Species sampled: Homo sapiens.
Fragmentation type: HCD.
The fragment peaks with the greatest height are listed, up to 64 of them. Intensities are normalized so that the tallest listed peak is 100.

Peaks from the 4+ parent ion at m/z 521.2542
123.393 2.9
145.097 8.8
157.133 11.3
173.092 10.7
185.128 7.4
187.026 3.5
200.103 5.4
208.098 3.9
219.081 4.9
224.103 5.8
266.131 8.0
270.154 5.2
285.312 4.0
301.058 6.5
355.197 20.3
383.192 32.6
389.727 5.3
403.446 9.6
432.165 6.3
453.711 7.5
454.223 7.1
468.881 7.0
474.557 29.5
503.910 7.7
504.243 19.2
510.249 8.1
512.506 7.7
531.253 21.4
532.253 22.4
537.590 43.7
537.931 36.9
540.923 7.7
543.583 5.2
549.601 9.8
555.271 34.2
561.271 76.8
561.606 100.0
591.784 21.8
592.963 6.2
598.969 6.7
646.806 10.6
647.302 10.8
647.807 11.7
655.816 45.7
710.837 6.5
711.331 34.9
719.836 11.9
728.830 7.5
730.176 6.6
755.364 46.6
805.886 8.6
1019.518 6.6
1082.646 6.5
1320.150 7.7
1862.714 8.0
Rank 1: ESALATAQQYLHTHPSGRD
Probability correct: 99%
Mass error: -2.4 ppm
Share of listed intensity explained: 70%
Backbone bonds with an ion: 10 of 18
Protein: Advillin (AVIL, O75366)
Location: 669-687
Residues whose order the peaks leave open: E1-A3, H12-H14, P15-D19
Identified fragments:
* 145.097 = internal AT-CO
* 157.133 = internal AL-CO
* 173.092 = internal AT
* 185.128 = internal AL
* 200.103 = internal AQ
* 266.131 = y5^2+
* 383.192 = b4-H2O
* 453.711 = y8^2+
* 454.223 = b5-H2O
* 503.910 = y13^3+
* 510.249 = y9^2+
* 531.253 = y5
* 537.590 = y14^3+
* 555.271 = b6-H2O
* 561.271 = y15^3+
* 561.606 = y15^3+ M+1
* 591.784 = y10^2+
* 598.969 = y16^3+
* 646.806 = y11-H2O^2+
* 647.302 = y11-NH3^2+
* 647.807 = y11-NH3^2+ M+1
* 655.816 = y11^2+
* 710.837 = y12-H2O^2+
* 711.331 = y12-NH3^2+
* 719.836 = y12^2+
* 755.364 = y13^2+
* 805.886 = y14^2+
* 1019.518 = y9